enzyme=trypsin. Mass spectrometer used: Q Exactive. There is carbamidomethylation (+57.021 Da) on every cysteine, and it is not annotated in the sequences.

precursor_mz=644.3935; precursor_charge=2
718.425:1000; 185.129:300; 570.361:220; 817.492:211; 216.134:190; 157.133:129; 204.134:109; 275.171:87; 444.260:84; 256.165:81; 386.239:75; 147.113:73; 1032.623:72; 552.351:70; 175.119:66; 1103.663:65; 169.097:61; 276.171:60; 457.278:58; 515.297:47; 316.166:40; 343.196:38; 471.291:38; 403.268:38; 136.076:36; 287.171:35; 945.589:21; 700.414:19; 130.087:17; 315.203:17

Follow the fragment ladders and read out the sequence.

The precursor at m/z 644.3935, charge 2+, has a neutral mass of 1286.772 Da.

y ions in order from the C-terminus, measured from water plus a proton (19.018):
y1 147.113: +128.095 = K
y2 204.134: +57.021 = G
y3 275.171: +71.037 = A
y4 403.268: +128.097 = K
y? 718.425: +315.157 = a gap (residues unknown)
y? 817.492: +99.067 = V
y? 945.589: +128.097 = K
y? 1032.623: +87.034 = S
y? 1103.663: +71.040 = A
The gap from the last y ion to the whole peptide (MH+) is 184.12, which corresponds to a gap that could be A + L/I

The b series goes from the N-terminus, and its starting value is a proton (1.007):
b2 185.129: +184.122 = a gap that could be A + L/I
b3 256.165: +71.036 = A
b4 343.196: +87.031 = S
b5 471.291: +128.095 = K
b6 570.361: +99.070 = V

Reading, N- to C-terminus: {184.122}ASKV{315.157}KAGK (unresolved stretches are given as masses).

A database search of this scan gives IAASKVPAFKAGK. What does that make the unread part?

184.122: IA, 184.121 by calculation
315.157: PAF, 315.158 by calculation
Peptide mass: 1286.771 Da (calculated).

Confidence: secure
Fragment ions: 147.113: y1, 204.134: y2, 275.171: y3, 403.268: y4, 718.425: y7, 817.492: y8, 945.589: y9, 1032.623: y10, 1103.663: y11, 185.129: b2, 256.165: b3, 343.196: b4, 471.291: b5, 570.361: b6, 130.087: y1-NH3, 386.239: y4-NH3, 552.351: b6-H2O, 157.133: a2, 315.203: a4, 169.097: PA internal, 216.134: SK internal, 276.171: FK internal, 287.171: ASK internal, 316.166: PAF internal, 444.260: PAFK internal, 515.297: PAFKA internal